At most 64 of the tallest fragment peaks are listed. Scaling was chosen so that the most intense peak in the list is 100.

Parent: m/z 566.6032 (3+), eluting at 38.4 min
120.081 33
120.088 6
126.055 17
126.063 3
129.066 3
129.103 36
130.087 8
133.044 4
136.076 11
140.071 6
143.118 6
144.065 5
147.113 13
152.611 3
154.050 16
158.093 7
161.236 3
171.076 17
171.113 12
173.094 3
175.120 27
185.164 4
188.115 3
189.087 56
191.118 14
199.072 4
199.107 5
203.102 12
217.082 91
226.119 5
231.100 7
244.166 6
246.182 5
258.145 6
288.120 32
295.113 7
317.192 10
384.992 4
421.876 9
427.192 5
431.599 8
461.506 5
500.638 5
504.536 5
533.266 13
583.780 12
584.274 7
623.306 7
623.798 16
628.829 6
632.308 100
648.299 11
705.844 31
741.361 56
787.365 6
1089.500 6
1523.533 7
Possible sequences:
1) SEAFPTNFRDSEAAR: 99%
Modified residues: none | Elemental formula: C72H108N22O26 | Monoisotopic mass: 1696.7805 Da | Intensity explained: 64% | Neutral mass: 1696.788 Da | Peptide ends: one end was not made by the enzyme | Order not shown by the fragments: S1-E2, T6-R9, S11-E12
Annotated peaks:
120.081 33 imm F
120.088 6 unassigned
126.055 17 unassigned
126.063 3 unassigned
129.066 3 unassigned
129.103 36 unassigned
130.087 8 unassigned
133.044 4 unassigned
136.076 11 unassigned
140.071 6 unassigned
143.118 6 unassigned
144.065 5 unassigned
147.113 13 unassigned
152.611 3 unassigned
154.050 16 unassigned
158.093 7 y1-NH3
161.236 3 unassigned
171.076 17 unassigned
171.113 12 int. PT-CO
173.094 3 unassigned
175.120 27 y1
185.164 4 unassigned
188.115 3 unassigned
189.087 56 a2
191.118 14 unassigned
199.072 4 b2-H2O
199.107 5 int. PT
203.102 12 unassigned
217.082 91 b2
226.119 5 unassigned
231.100 7 unassigned
244.166 6 unassigned
246.182 5 unassigned
258.145 6 unassigned
288.120 32 b3
295.113 7 unassigned
317.192 10 y3
384.992 4 unassigned
421.876 9 unassigned
427.192 5 unassigned
431.599 8 unassigned
461.506 5 unassigned
500.638 5 unassigned
504.536 5 unassigned
533.266 13 y5
583.780 12 y10^2+
584.274 7 unassigned
623.306 7 y11-H2O^2+
623.798 16 y11-NH3^2+
628.829 6 unassigned
632.308 100 y11^2+
648.299 11 y6
705.844 31 y12^2+
741.361 56 y13^2+
787.365 6 y7-NH3
1089.500 6 unassigned
1523.533 7 unassigned

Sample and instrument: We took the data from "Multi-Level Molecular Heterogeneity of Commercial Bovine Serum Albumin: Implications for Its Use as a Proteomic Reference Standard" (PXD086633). The biological material was derived from Bos taurus. Recorded for this sample: material: commercial serum albumin preparation; commercial source: Amersham/GE Healthcare; extract: reduced, carbamidomethylated, trypsin digest. Protein cleavage by trypsin. The mass spectrometer used was Q Exactive, with HCD as the fragmentation method.